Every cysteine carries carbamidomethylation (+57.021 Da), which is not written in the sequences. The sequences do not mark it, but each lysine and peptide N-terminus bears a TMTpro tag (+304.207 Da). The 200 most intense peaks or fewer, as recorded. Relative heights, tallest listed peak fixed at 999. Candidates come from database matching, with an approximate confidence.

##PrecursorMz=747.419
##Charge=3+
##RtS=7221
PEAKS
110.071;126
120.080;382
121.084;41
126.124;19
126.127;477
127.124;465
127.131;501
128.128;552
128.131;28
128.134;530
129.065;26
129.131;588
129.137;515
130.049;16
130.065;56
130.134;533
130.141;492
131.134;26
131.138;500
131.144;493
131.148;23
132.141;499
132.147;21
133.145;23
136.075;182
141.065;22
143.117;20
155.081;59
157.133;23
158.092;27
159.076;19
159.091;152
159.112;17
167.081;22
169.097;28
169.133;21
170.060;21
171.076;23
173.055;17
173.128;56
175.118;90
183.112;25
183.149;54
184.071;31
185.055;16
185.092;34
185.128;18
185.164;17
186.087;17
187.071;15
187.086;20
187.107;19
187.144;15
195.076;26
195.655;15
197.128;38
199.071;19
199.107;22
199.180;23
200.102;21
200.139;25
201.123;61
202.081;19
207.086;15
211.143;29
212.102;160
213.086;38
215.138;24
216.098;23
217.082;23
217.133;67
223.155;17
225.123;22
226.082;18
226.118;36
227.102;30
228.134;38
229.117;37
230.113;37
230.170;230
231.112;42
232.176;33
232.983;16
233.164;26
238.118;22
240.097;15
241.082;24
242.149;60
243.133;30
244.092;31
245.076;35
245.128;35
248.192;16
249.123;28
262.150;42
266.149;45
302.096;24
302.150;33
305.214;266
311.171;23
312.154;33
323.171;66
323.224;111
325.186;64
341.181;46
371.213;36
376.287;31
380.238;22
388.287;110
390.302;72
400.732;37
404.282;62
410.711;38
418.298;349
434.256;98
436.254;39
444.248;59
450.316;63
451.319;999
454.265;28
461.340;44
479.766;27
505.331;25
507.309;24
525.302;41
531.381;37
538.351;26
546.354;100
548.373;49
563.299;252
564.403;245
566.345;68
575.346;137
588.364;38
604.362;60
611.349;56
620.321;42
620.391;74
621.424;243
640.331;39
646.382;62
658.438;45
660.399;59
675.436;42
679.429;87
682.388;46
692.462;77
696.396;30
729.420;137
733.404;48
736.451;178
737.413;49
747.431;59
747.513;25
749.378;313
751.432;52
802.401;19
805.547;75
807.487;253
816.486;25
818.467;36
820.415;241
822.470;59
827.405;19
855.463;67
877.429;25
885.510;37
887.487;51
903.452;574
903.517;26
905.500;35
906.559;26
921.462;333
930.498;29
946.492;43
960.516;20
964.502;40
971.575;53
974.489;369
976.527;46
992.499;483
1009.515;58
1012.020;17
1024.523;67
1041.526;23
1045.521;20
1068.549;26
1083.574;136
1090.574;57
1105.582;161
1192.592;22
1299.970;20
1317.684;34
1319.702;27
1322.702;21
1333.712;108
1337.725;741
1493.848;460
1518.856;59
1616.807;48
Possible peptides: {"EEWATAIQTVADGLK": "99%"}
Chemical formula: C88[13C]14H164N20[15N]4O31
Theoretical neutral mass: 2239.2345 Da
Intensity explained: 59%
Cleavages seen: 13 of 14
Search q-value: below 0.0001
Protein: RAC-alpha serine/threonine-protein kinase (Akt1, P31750)
Protein's organism: Mus musculus
Precursor neutral mass: 2239.235 Da
Order not shown by the fragments: Q8-T9
Labelled peaks: y1 +K (451.319) | y2 +L (564.403) | y3 +G (621.424) | y4 +D (736.451) | y5 +A (807.487) | y6 +V (906.559) | y10++ (660.399) | b1 +E (434.256) | b2 +E (563.299) | b3 +W (749.378) | b4 +A (820.415) | b5 +T (921.462) | b6 +A (992.499) | b7 +I (1105.582) | b4-H2O (802.401) | b5-H2O (903.452) | b6-H2O (974.489) | a6 (964.502) | int AI-CO (157.133) | int AD-CO (159.076) | int DG (173.055) | int TV-CO (173.128) | int TV-H2O (183.112) | int AI (185.128) | int AD (187.071) | int TV (201.123) | int QT-H2O (212.102) | int QT (230.113) | int IQ (242.149) | int ADG (244.092) | imm W (159.091) | cleaved tag (305.214) | reporter ion (126.124) | reporter ion (126.127) | reporter ion (127.124) | reporter ion (127.131) | reporter ion (128.128) | reporter ion (128.131) | reporter ion (128.134) | reporter ion (129.131) | reporter ion (129.137) | reporter ion (130.134) | reporter ion (130.141) | reporter ion (131.134) | reporter ion (131.138) | reporter ion (131.144) | reporter ion (131.148) | reporter ion (132.141) | reporter ion (132.147) | reporter ion (133.145)

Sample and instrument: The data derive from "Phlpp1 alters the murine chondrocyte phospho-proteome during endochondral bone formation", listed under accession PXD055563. In terms of species, the sample is from Mus musculus. Sample details: material: chondrocytes; extract: total protein (unenriched); fraction: 09. The proteins had been digested by trypsin. The data come from Orbitrap Fusion Lumos.